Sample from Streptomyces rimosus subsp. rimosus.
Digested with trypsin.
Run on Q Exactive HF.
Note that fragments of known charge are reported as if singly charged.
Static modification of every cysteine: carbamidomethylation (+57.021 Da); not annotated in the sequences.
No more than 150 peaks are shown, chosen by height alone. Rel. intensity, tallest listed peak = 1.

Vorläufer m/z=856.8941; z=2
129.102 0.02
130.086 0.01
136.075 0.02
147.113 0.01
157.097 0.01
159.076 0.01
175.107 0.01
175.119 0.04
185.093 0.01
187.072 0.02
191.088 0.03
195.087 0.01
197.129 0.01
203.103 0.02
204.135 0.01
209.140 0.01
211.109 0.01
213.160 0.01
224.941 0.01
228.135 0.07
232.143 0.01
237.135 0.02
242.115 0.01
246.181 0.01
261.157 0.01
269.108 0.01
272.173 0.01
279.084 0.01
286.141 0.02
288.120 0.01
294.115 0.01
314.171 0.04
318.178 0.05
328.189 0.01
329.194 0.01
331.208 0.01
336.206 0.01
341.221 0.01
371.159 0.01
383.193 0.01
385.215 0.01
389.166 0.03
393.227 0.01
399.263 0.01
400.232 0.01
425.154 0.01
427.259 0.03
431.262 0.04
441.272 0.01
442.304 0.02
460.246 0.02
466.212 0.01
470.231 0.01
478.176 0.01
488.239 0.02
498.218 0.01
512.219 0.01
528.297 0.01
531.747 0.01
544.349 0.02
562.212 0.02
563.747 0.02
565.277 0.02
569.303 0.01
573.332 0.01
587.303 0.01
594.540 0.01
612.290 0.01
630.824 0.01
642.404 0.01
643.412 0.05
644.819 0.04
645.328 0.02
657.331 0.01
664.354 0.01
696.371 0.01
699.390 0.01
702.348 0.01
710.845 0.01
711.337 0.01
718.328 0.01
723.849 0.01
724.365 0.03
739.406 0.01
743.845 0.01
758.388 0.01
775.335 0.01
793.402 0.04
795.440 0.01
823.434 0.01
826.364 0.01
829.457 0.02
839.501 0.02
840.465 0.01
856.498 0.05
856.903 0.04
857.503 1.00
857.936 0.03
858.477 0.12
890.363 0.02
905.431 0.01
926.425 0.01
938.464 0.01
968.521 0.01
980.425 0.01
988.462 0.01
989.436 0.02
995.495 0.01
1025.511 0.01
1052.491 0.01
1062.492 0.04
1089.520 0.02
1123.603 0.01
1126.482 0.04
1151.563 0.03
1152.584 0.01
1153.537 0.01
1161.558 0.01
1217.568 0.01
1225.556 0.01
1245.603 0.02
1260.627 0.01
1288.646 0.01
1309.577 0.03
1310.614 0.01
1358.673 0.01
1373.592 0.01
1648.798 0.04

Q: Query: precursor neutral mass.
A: In daltons, 1711.774, from (m/z − 1.00728) × 2.

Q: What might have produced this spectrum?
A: TTGEVVHVDGGVHMM[Oxidation]GA [probable]; alternatively TTGEVVHVDGGVHM[Oxidation]MGA [unlikely]

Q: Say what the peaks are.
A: [(644.819, "b13²⁺"), (1126.482, "y11"), (1062.492, "y11-CH4SO"), (1151.563, "b12"), (389.166, "b4"), (724.365, "b7"), (562.212, "y5"), (488.239, "b5"), (563.747, "y11²⁺"), (890.363, "y9"), (989.436, "y10"), (203.103, "b2"), (286.141, "internal GEV"), (460.246, "a5"), (775.335, "y8"), (470.231, "b5-H2O"), (823.434, "b8"), (1052.491, "b11"), (498.218, "y5-CH4SO"), (288.120, "internal TGE"), (1260.627, "y13-CH4SO"), (531.747, "y11-CH4SO²⁺"), (425.154, "y4"), (371.159, "b4-H2O"), (1225.556, "y12"), (938.464, "b9"), (328.189, "internal EVV"), (175.107, "a2"), (995.495, "b10"), (242.115, "b3-H2O"), (795.440, "a8"), (1288.646, "b13"), (294.115, "y3"), (336.206, "internal VVH"), (569.303, "b6-H2O"), (696.371, "a7"), (1161.558, "y12-CH4SO"), (718.328, "y14-H2O²⁺"), (587.303, "b6"), (185.093, "b2-H2O")]